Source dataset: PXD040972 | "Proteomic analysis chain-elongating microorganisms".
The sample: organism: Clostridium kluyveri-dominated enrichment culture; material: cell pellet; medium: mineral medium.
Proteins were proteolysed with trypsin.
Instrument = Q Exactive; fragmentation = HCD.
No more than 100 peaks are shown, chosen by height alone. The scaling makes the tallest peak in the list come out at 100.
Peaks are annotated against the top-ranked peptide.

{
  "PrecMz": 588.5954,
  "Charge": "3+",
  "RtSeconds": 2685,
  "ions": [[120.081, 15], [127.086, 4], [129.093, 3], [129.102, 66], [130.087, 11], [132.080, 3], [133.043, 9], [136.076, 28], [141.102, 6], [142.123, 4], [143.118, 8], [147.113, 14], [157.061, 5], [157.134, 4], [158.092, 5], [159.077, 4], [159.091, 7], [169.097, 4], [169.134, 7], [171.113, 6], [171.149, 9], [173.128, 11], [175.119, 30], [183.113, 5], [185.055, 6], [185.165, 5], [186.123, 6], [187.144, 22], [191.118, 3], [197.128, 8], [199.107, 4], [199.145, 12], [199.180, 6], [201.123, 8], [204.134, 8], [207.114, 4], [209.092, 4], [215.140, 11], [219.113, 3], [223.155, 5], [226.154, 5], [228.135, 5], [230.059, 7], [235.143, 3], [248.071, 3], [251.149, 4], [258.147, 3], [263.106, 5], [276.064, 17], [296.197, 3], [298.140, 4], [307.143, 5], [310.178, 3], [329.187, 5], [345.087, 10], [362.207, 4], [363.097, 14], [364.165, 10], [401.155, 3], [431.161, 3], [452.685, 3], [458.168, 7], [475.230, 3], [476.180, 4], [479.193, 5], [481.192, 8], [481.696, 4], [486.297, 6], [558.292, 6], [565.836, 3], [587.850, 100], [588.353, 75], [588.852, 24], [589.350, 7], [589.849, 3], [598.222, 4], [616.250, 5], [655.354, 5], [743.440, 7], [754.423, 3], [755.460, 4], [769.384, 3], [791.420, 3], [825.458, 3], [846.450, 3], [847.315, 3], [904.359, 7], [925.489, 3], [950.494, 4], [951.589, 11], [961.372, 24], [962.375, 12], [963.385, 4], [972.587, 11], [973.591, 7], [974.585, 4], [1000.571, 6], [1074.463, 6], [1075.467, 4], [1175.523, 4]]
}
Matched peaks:
y1 +K: 147.113
y2 +G: 204.134
y3 +C(cam): 364.165
y4 +D: 479.193
y5 +H: 616.250
y9: 904.359
y9++: 452.685
y10 +G: 961.372
y10++: 481.192
y11 +L: 1074.463
y12 +T: 1175.523
b2 +C(cam)D: 276.064
b3 +S: 363.097
b4 +L: 476.180
y1-H2O: 129.102
y1-NH3: 130.087
y2-H2O: 186.123
b3-H2O: 345.087
b4-H2O: 458.168
a1: 133.043
a2: 248.071
internal LGG: 228.135
y10++ isotope: 481.696
y10 isotope: 962.375
y10 2nd isotope: 963.385
y11 isotope: 1075.467
Sequences that fit:
#1 C(cam)DSLITLGGGSSHDC(cam)GK: very high, 99%
PTMs: carbamidomethylation on C1 and carbamidomethylation on C15
Formula: C69H114N22O28S2
Calculated monoisotopic mass: 1762.7614 Da
Mass error: +1.7 ppm
Share of listed intensity explained: 30%
Bonds covered: 12 of 16
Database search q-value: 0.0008
Order not shown by the fragments: C1-D2, G9-S12